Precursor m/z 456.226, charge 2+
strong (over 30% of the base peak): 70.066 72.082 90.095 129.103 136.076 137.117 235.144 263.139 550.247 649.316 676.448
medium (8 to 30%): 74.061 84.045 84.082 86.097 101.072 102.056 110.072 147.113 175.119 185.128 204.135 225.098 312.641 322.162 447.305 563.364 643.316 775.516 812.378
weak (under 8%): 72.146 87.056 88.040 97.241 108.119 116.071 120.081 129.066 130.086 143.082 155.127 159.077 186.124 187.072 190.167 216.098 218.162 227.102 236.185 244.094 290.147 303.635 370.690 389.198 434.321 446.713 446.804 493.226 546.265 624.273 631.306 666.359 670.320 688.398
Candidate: VYVGSSDGK
Estimated probability: 0.99
Next best: nothing close
Chemical formula: C39H62N10O15
Theoretical neutral mass: 910.4396 Da
Bonds covered: 6 of 8
Precursor neutral mass: 910.437 Da
Ions assigned: 72.082 (imm. V), 84.082 (imm. K-NH3), 88.040 (imm. D), 129.103 (y1-H2O), 130.086 (y1-NH3), 136.076 (imm. Y), 147.113 (y1), 186.124 (y2-H2O), 204.135 (y2), 235.144 (a2), 263.139 (b2), 493.226 (y5), 550.247 (y6), 631.306 (y7-H2O), 649.316 (y7), 812.378 (y8)

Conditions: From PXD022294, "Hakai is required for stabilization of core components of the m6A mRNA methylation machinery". The biological source of the sample is Drosophila melanogaster. Recorded for this sample: strain: S2R+; material: cells; silac mix: Hakai knockdown (heavy) vs lacZ control knockdown (light), forward. The enzyme used for digestion was trypsin. For these measurements the instrument was Q Exactive Plus and fragmentation was done by HCD.